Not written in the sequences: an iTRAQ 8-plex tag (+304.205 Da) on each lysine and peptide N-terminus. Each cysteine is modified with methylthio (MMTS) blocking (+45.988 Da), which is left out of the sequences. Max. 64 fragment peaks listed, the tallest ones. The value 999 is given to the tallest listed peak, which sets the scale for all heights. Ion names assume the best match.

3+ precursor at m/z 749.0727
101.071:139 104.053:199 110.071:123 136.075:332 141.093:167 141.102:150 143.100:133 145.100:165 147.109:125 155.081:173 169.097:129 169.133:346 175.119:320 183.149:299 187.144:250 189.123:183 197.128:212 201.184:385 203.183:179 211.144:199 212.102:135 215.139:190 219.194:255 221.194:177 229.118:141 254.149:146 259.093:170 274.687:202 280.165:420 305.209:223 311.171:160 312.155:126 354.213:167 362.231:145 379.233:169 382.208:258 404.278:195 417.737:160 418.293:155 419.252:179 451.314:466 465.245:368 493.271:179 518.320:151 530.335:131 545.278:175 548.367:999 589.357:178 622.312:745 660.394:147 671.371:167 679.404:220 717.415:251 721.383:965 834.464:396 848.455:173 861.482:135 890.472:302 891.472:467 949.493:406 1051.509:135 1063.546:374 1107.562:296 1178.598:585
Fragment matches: y2 189.123 | y8 671.371 | b1 362.231 | b2 493.271 | b3 622.312 | b4 721.383 | b5 834.464 | b6 949.493 | b8 1107.562 | b9 1178.598 | int. PVG 254.149 | int. PVGG 311.171 | int. PVGGA 382.208 | imm. M 104.053 | cleaved tag 305.209
Putative peptide: GMEVIDTGAPLSVPVGGATLG, very strong
Modifications: only the fixed ones; Chemical formula: C91[13C]7H165N24[15N]O32S; Theoretical neutral mass: 2244.1978 Da; Mass error: -0.7 ppm; Matched intensity: 31%; Bond coverage: 10 of 20; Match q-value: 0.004; Observed mass: 2244.196 Da; Stretches of unproven order: T7-G8, P10-V13, P14-T19, L20-G21

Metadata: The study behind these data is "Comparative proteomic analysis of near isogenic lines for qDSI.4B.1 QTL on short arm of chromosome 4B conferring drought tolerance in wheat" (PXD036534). The sample was prepared from Triticum aestivum. The peptides result from digestion with trypsin. Measurements were performed with Q Exactive HF as the instrument.